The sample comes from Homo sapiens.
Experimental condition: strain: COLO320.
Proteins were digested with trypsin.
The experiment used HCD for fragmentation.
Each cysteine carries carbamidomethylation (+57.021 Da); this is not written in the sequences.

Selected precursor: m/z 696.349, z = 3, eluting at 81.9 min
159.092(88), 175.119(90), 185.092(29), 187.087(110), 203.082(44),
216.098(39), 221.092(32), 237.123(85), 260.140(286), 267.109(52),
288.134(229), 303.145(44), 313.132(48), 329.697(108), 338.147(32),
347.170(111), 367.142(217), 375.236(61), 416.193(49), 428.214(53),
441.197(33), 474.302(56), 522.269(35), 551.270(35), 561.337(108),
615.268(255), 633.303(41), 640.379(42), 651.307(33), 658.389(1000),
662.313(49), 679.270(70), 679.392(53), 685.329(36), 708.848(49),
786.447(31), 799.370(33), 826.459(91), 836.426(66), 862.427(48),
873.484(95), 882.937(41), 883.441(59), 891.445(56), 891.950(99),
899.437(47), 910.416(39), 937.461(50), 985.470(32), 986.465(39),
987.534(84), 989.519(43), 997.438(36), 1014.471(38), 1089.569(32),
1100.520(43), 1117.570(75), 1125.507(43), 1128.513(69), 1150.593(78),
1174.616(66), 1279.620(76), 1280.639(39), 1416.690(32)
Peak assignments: y1 (175.12) | y3 (375.24) | y4 (474.30) | y5 (561.34) | y6 (658.39) | y6++ (329.70) | y7 (786.45) | y8 (873.48) | y10 (1150.59) | y11 (1279.62) | y12 (1416.69) | y12++ (708.85) | y15++ (836.43) | b2 (288.13) | b3 (416.19) | b8 (937.46) | b9 (1100.52) | b11++ (651.31) | y6-H2O (640.38) | y16-H2O++ (891.45) | y16-NH3++ (891.95) | a2 (260.14) | int. PS (185.09) | int. SQ (216.10) | int. HE (267.11) | int. AHE (338.15) | Imm-W (159.09)
Top hit: TWQALAHEYNSQPSVSLR
Probability: 99%
Calculated monoisotopic mass: 2086.0232 Da
Bond coverage: 13 of 17
Organism: Homo sapiens
Observed mass: 2086.025 Da